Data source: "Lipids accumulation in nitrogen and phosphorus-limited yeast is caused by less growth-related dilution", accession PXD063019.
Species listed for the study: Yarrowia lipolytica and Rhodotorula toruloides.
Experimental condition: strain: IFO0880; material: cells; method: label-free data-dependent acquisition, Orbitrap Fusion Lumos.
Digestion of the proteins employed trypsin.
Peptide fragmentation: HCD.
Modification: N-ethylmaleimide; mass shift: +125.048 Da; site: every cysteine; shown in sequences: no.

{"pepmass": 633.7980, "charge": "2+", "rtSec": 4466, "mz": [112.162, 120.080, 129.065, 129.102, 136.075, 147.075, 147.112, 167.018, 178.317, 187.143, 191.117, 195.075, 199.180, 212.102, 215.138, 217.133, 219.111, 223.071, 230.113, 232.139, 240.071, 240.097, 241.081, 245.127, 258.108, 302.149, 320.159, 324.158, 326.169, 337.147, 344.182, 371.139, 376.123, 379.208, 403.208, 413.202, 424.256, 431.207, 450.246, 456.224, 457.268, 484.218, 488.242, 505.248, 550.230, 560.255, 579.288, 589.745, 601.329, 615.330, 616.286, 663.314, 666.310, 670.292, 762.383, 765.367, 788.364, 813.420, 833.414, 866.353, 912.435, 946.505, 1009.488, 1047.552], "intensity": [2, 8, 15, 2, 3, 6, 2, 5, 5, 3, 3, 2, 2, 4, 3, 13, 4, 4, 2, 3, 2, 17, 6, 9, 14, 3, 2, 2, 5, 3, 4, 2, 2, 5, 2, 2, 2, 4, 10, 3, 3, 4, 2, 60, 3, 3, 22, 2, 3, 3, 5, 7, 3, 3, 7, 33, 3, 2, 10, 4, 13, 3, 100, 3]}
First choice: EQPFWEAFGR
Reliability: 99%
Other possibilities: -
Cleavages seen: 7 of 9 | Precursor neutral mass: 1265.581 Da
Assigned peaks: {"imm(F)": 120.080, "int(AF-CO)": 191.117, "int(PF-CO)": 217.133, "int(AF)": 219.111, "a2": 230.113, "y2": 232.139, "b2-H2O": 240.097, "b2-NH3": 241.081, "int(PF)": 245.127, "b2": 258.108, "b3-H2O": 337.147, "y3": 379.208, "int(PFW)": 431.207, "y4": 450.246, "b4-H2O": 484.218, "y8 2+": 505.248, "y5": 579.288, "b5-H2O": 670.292, "y6": 765.367, "y7": 912.435, "y8": 1009.488}